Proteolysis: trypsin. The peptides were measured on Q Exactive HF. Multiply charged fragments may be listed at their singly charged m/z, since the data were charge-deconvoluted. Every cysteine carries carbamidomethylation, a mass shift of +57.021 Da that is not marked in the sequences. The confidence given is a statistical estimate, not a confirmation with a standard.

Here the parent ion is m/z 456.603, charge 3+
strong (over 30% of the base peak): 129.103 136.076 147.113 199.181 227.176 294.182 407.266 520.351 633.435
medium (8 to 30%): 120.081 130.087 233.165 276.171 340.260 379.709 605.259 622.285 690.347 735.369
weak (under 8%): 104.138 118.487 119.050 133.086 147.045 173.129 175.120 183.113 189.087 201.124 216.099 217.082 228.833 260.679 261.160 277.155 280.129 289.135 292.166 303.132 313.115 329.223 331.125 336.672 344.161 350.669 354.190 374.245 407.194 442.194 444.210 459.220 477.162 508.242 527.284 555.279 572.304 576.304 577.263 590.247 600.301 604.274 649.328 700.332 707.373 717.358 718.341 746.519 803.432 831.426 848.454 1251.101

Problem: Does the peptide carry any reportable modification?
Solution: No reportable modification.

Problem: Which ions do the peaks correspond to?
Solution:
147.113	y1 +K
294.182	y2 +F
407.266	y3 +L
520.351	y4 +I
260.679	y4++
633.435	y5 +L
746.519	y6 +L
292.166	b2 +YK
407.194	b3 +D
508.242	b4 +T
622.285	b5 +N
735.369	b6 +L
848.454	b7 +L
129.103	y1-H2O
130.087	y1-NH3
276.171	y2-H2O
277.155	y2-NH3
604.274	b5-H2O
605.259	b5-NH3
303.132	b5-NH3++
717.358	b6-H2O
718.341	b6-NH3
831.426	b7-NH3
707.373	a6
189.087	int(DT-CO)
199.181	int(LL-CO)
216.099	int(TN)
217.082	int(DT)
227.176	int(LL)
233.165	int(LF-CO)
261.160	int(LF)
313.115	int(DTN-H2O)
331.125	int(DTN)
340.260	int(LLI)
374.245	int(ILF)
444.210	int(DTNL)
459.220	int(KDTN)
120.081	imm. F
136.076	imm. Y

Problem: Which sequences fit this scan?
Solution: YKDTNLLILFK
Confidence: 99%

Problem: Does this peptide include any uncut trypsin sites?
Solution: 1 found, after K2.

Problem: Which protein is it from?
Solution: Lupus La protein homolog (Ssb, P32067), residues 175 to 185.

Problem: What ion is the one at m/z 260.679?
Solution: Peak at m/z 260.679, assigned y4++: the last 4 residues (ILFK), charge 2+.